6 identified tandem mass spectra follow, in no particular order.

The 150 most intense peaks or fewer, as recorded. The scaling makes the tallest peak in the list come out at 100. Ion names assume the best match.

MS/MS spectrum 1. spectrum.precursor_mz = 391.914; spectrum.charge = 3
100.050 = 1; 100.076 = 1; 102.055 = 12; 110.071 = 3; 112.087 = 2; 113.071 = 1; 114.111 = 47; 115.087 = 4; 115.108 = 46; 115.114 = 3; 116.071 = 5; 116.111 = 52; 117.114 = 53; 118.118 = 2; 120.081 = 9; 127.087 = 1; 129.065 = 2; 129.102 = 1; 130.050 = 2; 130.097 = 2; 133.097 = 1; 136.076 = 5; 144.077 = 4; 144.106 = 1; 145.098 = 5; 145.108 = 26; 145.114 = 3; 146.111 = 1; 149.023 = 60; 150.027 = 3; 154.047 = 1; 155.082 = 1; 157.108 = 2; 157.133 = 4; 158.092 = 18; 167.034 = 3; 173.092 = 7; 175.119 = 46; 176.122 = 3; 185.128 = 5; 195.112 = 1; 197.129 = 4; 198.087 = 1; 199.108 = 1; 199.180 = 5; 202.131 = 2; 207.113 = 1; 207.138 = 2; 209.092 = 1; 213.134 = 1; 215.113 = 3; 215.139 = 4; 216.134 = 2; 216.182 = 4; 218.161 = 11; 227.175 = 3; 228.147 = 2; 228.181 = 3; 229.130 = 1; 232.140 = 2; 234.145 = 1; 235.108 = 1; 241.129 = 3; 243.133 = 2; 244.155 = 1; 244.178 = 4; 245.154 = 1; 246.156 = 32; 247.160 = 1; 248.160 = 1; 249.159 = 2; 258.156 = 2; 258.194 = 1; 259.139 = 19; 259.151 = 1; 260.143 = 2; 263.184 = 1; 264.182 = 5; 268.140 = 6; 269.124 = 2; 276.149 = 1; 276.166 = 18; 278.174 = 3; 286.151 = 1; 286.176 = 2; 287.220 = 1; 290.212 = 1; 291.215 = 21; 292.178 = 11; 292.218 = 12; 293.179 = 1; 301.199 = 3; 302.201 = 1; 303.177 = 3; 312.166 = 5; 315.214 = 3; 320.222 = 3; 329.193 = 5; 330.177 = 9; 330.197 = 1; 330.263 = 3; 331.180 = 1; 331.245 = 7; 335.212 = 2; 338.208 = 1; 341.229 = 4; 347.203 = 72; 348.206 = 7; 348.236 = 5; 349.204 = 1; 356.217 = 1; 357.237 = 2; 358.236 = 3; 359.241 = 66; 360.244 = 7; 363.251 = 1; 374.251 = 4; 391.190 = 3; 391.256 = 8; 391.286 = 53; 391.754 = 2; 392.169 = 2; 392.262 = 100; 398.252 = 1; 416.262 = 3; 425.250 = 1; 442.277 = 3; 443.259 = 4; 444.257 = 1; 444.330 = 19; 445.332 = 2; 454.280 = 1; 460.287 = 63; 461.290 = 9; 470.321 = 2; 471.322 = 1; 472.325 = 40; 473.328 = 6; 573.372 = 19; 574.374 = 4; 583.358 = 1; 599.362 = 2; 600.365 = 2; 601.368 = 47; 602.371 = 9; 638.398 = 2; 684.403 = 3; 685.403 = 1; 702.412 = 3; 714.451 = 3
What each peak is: 175.119 (y1); 276.166 (y2); 347.203 (y3); 460.287 (y4); 573.372 (y5); 702.412 (y6); 246.156 (b1); 359.241 (b2); 472.325 (b3); 601.368 (b4); 714.451 (b5); 157.108 (y1-H2O); 158.092 (y1-NH3); 258.156 (y2-H2O); 259.139 (y2-NH3); 329.193 (y3-H2O); 330.177 (y3-NH3); 442.277 (y4-H2O); 443.259 (y4-NH3); 684.403 (y6-H2O); 341.229 (b2-H2O); 583.358 (b4-H2O); 218.161 (a1); 331.245 (a2); 444.330 (a3); 145.098 (int. AT-CO); 155.082 (int. AT-H2O); 157.133 (int. LA-CO); 173.092 (int. AT); 185.128 (int. LA); 199.180 (int. LI-CO); 215.139 (int. IE-CO); 227.175 (int. LI); 243.133 (int. IE); 286.176 (int. LAT); 338.208 (int. LIE-H2O); 356.217 (int. LIE); 102.055 (immonium E); 112.087 (immonium R-NH3); 145.108 (cleaved tag); 114.111 (reporter ion); 115.108 (reporter ion); 115.114 (reporter ion); 116.111 (reporter ion); 117.114 (reporter ion); 118.118 (reporter ion M+1); 146.111 (cleaved tag M+1); 176.122 (y1 M+1); 247.160 (b1 M+1); 260.143 (y2-NH3 M+1); 330.197 (y3-H2O M+1); 331.180 (y3-NH3 M+1); 348.206 (y3 M+1); 360.244 (b2 M+1); 445.332 (a3 M+1); 461.290 (y4 M+1); 473.328 (b3 M+1); 574.374 (y5 M+1); 602.371 (b4 M+1); 685.403 (y6-H2O M+1)
ID: (itraq4)-TLIEILATR
Estimated confidence: 0.99
Other contenders: none close

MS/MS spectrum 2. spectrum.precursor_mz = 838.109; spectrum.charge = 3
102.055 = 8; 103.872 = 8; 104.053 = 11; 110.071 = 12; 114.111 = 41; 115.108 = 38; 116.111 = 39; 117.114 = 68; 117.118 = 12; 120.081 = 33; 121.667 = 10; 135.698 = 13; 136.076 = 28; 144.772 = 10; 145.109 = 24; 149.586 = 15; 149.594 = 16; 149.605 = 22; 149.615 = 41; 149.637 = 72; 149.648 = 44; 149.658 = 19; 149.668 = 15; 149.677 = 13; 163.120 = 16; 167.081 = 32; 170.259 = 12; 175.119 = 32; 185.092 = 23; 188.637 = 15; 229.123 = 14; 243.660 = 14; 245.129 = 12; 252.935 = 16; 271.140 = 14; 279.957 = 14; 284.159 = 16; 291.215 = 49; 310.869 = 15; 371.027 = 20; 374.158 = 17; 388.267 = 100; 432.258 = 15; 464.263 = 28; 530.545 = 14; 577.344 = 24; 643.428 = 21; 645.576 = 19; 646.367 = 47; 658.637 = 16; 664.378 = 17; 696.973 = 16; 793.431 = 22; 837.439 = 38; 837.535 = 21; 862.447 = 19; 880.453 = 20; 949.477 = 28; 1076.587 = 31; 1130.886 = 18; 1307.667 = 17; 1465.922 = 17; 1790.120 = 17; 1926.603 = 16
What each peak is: 291.215 (y1); 388.267 (y2); 646.367 (y5); 793.431 (y6); 1076.587 (y9); 464.263 (b3); 577.344 (b4); 664.378 (b5); 880.453 (b7); 862.447 (b7-H2O); 949.477 (b8-H2O); 284.159 (int. PSV); 102.055 (immonium E); 120.081 (immonium F); 145.109 (cleaved tag); 114.111 (reporter ion); 115.108 (reporter ion); 116.111 (reporter ion); 117.114 (reporter ion); 117.118 (reporter ion)
ID: (itraq4)-FTALSSESIENLPSVFGSNPK(itraq4)
Estimated confidence: 0.90
Other contenders: none close

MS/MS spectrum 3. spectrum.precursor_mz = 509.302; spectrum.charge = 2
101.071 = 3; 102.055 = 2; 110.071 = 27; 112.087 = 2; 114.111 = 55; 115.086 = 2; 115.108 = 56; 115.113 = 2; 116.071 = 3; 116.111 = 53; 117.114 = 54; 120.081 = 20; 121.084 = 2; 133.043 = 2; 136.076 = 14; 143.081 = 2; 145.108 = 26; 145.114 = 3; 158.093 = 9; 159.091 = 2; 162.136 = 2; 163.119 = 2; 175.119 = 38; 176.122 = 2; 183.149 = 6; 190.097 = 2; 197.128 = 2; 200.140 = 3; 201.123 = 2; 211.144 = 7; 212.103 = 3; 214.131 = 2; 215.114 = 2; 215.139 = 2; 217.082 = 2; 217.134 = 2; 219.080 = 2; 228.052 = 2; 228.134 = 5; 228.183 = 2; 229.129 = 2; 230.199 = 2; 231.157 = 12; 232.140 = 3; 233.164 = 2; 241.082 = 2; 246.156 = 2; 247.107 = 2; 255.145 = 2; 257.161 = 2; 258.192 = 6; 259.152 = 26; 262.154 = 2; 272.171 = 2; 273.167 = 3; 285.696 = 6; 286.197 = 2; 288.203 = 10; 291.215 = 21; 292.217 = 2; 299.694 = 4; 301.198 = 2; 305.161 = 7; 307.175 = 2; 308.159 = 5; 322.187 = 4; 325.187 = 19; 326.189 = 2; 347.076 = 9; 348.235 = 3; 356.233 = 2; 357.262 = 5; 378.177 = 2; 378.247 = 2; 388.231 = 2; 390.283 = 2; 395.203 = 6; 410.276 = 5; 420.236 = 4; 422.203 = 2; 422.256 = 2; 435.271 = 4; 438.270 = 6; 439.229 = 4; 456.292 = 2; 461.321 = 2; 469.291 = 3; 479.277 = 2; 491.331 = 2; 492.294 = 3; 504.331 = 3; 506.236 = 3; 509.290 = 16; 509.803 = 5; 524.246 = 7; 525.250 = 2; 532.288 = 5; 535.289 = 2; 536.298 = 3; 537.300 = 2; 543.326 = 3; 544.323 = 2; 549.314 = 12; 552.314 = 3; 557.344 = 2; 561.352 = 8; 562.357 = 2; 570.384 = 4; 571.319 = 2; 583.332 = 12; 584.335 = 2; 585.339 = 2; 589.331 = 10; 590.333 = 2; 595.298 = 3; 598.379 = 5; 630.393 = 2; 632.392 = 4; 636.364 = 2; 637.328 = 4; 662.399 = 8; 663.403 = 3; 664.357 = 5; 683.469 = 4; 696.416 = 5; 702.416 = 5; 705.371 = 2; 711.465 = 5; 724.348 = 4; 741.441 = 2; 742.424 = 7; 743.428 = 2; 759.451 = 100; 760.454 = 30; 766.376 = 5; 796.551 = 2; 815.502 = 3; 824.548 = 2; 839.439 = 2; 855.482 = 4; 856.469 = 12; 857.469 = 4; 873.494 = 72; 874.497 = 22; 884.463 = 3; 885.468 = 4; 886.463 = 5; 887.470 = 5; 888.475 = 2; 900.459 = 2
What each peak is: 175.119 (y1); 322.187 (y2); 435.271 (y3); 549.314 (y4); 662.399 (y5); 759.451 (y6); 259.152 (b1); 469.291 (b3); 583.332 (b4); 696.416 (b5); 158.093 (y1-NH3); 305.161 (y2-NH3); 532.288 (y4-NH3); 742.424 (y6-NH3); 231.157 (a1); 325.187 (int. PLN); 438.270 (int. PLNL); 585.339 (int. PLNLF); 112.087 (immonium R-NH3); 120.081 (immonium F); 145.108 (cleaved tag); 114.111 (reporter ion); 115.108 (reporter ion); 115.113 (reporter ion); 116.111 (reporter ion); 117.114 (reporter ion); 121.084 (immonium F M+1); 176.122 (y1 M+1); 326.189 (int. PLN M+1); 584.335 (b4 M+1); 663.403 (y5 M+1); 743.428 (y6-NH3 M+1); 760.454 (y6 M+1)
ID: (itraq4)-NPLNLFR
Estimated confidence: 0.99
Other contenders: none close

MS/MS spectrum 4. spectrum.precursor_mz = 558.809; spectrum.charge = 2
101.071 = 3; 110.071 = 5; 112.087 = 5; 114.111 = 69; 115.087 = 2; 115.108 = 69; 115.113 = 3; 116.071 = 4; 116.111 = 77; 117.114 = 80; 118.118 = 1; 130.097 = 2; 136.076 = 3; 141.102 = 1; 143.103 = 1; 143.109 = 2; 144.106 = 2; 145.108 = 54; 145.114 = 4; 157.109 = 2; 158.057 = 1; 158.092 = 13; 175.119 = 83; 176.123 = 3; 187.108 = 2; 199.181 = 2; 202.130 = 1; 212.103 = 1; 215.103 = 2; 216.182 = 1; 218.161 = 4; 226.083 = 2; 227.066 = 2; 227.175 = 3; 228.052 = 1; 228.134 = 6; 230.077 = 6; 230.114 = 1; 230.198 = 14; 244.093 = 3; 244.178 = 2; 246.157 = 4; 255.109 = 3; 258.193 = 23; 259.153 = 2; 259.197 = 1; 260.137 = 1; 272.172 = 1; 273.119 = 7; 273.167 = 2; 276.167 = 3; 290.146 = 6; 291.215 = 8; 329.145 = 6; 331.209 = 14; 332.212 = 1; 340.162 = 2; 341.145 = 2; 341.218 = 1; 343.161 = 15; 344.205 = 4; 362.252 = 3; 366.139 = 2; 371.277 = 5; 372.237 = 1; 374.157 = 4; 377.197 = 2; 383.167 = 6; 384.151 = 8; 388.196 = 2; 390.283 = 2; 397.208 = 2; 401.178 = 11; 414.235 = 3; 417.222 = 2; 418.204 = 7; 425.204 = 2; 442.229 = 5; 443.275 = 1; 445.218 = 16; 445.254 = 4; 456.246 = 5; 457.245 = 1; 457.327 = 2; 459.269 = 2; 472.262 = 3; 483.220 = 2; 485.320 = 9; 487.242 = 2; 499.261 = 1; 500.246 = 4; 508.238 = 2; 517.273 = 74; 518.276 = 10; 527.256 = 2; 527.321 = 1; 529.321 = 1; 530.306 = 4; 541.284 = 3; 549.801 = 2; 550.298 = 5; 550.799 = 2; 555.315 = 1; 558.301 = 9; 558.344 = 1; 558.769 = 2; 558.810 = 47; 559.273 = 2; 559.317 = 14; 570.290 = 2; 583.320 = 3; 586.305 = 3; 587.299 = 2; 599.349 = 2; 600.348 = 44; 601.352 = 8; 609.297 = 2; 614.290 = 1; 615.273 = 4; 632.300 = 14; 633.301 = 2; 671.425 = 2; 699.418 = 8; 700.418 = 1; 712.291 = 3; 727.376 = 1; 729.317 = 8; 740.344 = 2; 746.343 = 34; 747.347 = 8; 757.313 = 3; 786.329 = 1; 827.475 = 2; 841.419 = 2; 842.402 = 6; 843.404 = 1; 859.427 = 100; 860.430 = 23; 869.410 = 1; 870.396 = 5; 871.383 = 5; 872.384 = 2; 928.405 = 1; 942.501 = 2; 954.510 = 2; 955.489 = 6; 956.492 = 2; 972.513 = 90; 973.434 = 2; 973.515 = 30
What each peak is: 175.119 (y1); 290.146 (y2); 418.204 (y3); 517.273 (y4); 632.300 (y5); 746.343 (y6); 859.427 (y7); 258.193 (b1); 371.277 (b2); 485.320 (b3); 600.348 (b4); 699.418 (b5); 827.475 (b6); 942.501 (b7); 157.109 (y1-H2O); 158.092 (y1-NH3); 273.119 (y2-NH3); 401.178 (y3-NH3); 499.261 (y4-H2O); 500.246 (y4-NH3); 614.290 (y5-H2O); 615.273 (y5-NH3); 729.317 (y6-NH3); 841.419 (y7-H2O); 842.402 (y7-NH3); 583.320 (b4-NH3); 230.198 (a1); 457.327 (a3); 671.425 (a5); 549.801 (prec-H2O++); 550.298 (prec-NH3++); 558.810 (prec++); 187.108 (int. DV-CO); 215.103 (int. DV); 228.134 (int. LN); 230.077 (int. ND); 244.093 (int. QD); 329.145 (int. NDV); 343.161 (int. LND); 442.229 (int. LNDV); 101.071 (immonium Q); 112.087 (immonium R-NH3); 145.108 (cleaved tag); 114.111 (reporter ion); 115.108 (reporter ion); 115.113 (reporter ion); 116.111 (reporter ion); 117.114 (reporter ion); 118.118 (reporter ion M+1); 176.123 (y1 M+1); 259.197 (b1 M+1); 518.276 (y4 M+1); 550.799 (prec-NH3++ M+1); 559.317 (prec++ M+1); 601.352 (b4 M+1); 633.301 (y5 M+1); 700.418 (b5 M+1); 747.347 (y6 M+1); 843.404 (y7-NH3 M+1); 860.430 (y7 M+1)
ID: (itraq4)-ILNDVQDR
Estimated confidence: 0.99
Other contenders: none close

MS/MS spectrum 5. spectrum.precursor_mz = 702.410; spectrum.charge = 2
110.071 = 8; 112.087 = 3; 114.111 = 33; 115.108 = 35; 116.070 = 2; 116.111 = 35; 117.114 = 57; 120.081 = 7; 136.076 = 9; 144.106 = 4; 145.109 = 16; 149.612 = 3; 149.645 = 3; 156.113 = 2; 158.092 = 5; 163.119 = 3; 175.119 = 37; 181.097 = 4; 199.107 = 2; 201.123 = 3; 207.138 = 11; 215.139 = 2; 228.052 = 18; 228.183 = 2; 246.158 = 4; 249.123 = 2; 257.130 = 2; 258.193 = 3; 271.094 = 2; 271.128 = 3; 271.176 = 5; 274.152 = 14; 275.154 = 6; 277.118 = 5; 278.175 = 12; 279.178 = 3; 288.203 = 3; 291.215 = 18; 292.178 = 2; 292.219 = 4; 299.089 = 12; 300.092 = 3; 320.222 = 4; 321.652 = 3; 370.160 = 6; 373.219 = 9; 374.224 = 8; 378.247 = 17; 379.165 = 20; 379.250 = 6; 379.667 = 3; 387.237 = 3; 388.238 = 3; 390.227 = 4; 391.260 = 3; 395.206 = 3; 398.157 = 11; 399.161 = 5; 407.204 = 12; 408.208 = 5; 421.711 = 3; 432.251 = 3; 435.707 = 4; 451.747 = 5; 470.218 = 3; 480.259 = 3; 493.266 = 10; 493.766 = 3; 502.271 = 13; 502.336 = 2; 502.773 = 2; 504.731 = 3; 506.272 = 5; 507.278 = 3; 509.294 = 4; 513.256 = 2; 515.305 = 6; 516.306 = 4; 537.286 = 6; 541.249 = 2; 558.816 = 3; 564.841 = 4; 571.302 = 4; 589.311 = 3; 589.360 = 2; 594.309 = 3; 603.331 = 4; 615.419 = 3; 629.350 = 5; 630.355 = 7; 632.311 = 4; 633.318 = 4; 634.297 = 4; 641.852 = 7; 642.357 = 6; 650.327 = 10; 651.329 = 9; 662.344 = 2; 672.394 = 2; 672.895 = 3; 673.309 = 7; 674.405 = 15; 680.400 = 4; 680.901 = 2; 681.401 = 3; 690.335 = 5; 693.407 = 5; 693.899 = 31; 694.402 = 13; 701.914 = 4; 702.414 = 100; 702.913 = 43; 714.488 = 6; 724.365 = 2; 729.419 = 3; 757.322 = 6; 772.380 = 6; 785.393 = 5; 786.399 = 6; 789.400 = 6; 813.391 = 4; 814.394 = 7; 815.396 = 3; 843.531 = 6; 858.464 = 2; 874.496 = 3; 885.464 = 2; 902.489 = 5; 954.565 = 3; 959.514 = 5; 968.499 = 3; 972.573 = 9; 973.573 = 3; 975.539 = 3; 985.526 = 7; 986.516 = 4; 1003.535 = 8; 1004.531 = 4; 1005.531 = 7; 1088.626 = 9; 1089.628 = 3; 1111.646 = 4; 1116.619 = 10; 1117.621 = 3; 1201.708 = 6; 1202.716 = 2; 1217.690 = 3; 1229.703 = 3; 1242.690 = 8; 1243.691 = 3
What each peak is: 175.119 (y1); 288.203 (y2); 502.336 (y4); 615.419 (y5); 714.488 (y6); 843.531 (y7); 972.573 (y8); 564.841 (y9++); 432.251 (b2); 690.335 (b4); 789.400 (b5); 395.206 (b5++); 902.489 (b6); 451.747 (b6++); 1003.535 (b7); 502.271 (b7++); 1116.619 (b8); 558.816 (b8++); 1229.703 (b9); 158.092 (y1-NH3); 271.176 (y2-NH3); 954.565 (y8-H2O); 1111.646 (y9-NH3); 673.309 (b4-NH3); 772.380 (b5-NH3); 885.464 (b6-NH3); 985.526 (b7-H2O); 986.516 (b7-NH3); 493.266 (b7-H2O++); 662.344 (a4); 874.496 (a6); 975.539 (a7); 1088.626 (a8); 1201.708 (a9); 693.407 (prec-H2O++); 693.899 (prec-NH3++); 702.414 (prec++); 112.087 (immonium R-NH3); 145.109 (cleaved tag); 114.111 (reporter ion); 115.108 (reporter ion); 116.111 (reporter ion); 117.114 (reporter ion); 493.766 (b7-H2O++ M+1); 502.773 (b7++ M+1); 694.402 (prec-NH3++ M+1); 702.913 (prec++ M+1); 973.573 (y8 M+1); 1004.531 (b7 M+1); 1089.628 (a8 M+1); 1117.621 (b8 M+1); 1202.716 (a9 M+1)
ID: (itraq4)-MREEVITLIR
Estimated confidence: 0.99
Other contenders: none close

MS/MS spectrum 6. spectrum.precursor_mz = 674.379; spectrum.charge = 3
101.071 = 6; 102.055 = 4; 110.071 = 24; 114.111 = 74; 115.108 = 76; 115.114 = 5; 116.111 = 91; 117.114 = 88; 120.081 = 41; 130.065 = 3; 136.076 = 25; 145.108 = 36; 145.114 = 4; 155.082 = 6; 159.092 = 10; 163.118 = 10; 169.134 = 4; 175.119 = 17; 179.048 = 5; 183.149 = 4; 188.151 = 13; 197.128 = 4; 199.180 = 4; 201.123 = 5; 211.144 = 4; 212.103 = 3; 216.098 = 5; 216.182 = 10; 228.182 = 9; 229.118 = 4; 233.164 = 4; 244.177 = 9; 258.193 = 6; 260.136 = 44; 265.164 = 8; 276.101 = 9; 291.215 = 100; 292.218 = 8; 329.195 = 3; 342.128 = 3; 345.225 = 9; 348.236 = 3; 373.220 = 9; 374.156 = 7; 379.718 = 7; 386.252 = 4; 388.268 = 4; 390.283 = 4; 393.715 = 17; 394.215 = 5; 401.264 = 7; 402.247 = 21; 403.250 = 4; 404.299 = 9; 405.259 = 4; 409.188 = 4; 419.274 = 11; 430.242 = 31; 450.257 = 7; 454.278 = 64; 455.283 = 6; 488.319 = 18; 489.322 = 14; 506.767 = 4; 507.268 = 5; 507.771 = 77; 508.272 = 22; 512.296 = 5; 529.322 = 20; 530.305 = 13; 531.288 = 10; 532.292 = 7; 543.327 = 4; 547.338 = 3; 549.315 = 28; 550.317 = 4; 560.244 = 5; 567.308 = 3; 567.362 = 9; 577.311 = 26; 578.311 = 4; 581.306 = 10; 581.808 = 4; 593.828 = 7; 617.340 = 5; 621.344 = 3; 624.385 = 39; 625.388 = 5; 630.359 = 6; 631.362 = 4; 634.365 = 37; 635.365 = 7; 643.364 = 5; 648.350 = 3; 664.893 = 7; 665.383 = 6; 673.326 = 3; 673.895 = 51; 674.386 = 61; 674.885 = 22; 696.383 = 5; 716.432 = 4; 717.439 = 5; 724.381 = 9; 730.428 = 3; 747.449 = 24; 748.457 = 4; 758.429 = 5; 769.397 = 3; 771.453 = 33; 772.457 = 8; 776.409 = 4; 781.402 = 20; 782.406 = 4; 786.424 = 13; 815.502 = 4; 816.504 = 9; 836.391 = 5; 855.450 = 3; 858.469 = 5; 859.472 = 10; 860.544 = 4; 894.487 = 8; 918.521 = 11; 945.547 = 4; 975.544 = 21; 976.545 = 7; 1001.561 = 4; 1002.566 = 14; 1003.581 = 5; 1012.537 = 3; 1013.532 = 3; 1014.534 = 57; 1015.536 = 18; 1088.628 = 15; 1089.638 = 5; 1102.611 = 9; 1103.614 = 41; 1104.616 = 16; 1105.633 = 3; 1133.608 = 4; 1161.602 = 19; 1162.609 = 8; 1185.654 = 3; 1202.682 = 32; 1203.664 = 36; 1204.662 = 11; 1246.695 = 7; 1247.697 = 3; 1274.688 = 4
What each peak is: 291.215 (y1); 419.274 (y2); 547.338 (y3); 634.365 (y4); 747.449 (y5); 529.322 (b3); 265.164 (b3++); 329.195 (b4++); 786.424 (b5); 393.715 (b5++); 450.257 (b6++); 1014.534 (b7); 507.771 (b7++); 1161.602 (b8); 581.306 (b8++); 1274.688 (b9); 401.264 (y2-H2O); 402.247 (y2-NH3); 530.305 (y3-NH3); 617.340 (y4-NH3); 730.428 (y5-NH3); 512.296 (b3-NH3); 769.397 (b5-NH3); 758.429 (a5); 1133.608 (a8); 1246.695 (a9); 674.386 (prec+++); 101.071 (immonium Q); 102.055 (immonium E); 120.081 (immonium F); 145.108 (cleaved tag); 114.111 (reporter ion); 115.108 (reporter ion); 115.114 (reporter ion); 116.111 (reporter ion); 117.114 (reporter ion); 292.218 (y1 M+1); 394.215 (b5++ M+1); 403.250 (y2-NH3 M+1); 508.272 (b7++ M+1); 581.808 (b8++ M+1); 635.365 (y4 M+1); 748.457 (y5 M+1); 1015.536 (b7 M+1); 1162.609 (b8 M+1); 1247.697 (a9 M+1)
ID: (itraq4)-RLDQELDFILSQQK(itraq4)
Estimated confidence: 0.99
Other contenders: none close

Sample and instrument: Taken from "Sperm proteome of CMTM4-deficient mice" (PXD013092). The sample under study is from Mus musculus. Sample details: material: sperm; itraq mix: Cmtm4 knockout and wild type. The proteins had been digested by trypsin. The instrument in this experiment was Q Exactive.